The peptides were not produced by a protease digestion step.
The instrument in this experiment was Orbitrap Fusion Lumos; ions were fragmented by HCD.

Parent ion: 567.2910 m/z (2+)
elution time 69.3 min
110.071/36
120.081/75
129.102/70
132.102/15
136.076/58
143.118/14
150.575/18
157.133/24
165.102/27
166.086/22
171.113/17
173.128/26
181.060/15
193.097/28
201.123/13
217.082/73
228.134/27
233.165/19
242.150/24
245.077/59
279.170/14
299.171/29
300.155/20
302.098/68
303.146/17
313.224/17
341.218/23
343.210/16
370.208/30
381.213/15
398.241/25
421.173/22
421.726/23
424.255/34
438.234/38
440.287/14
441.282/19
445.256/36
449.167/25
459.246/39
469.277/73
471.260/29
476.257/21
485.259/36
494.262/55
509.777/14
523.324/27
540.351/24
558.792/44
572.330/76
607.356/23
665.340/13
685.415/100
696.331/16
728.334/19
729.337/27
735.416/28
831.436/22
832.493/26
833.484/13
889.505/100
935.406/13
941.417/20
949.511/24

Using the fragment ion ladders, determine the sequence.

Neutral precursor mass: 1132.567 Da, from m/z 567.2910 at charge 2+.

y series read C-terminus first; origin at water plus a proton (19.018):
y1 166.086: +147.068 = F
y2 303.146: +137.060 = H
y3 459.246: +156.100 = R
y4 572.330: +113.084 = L/I
y5 685.415: +113.085 = L/I
y7 889.505: +204.090 = perhaps F + G (order unknown)
From the final y ion to the whole peptide (MH+): 244.07 = perhaps D + E, or M(+15.99) + P (order unknown)

b ladder from the N-terminus, baseline proton = 1.007:
b2 245.077: +244.070 = perhaps D + E, or M(+15.99) + P (order unknown)
b3 302.098: +57.021 = G
b4 449.167: +147.069 = F
b 831.436: +382.269 = a gap, left open
Difference between MH+ less water and the last b ion: 284.13 = perhaps F + H (order unknown)

What the steps support is [gap 244.070]GFLLRHF; they leave the rest open. Any L could be I.

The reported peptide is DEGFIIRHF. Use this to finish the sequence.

- DE: calculated 244.070, observed 244.070
Calculated mass 1132.567 Da; observed 1132.567 Da.

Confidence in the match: firm, 99%
Ions assigned: 110.071 imm(H); 120.081 imm(F); 166.086 y1; 217.082 a2; 245.077 b2; 302.098 b3; 303.146 y2; 343.210 y5²⁺; 421.173 a4; 445.256 y7²⁺; 449.167 b4; 459.246 y3; 509.777 y8²⁺; 572.330 y4; 685.415 y5; 831.436 b7; 889.505 y7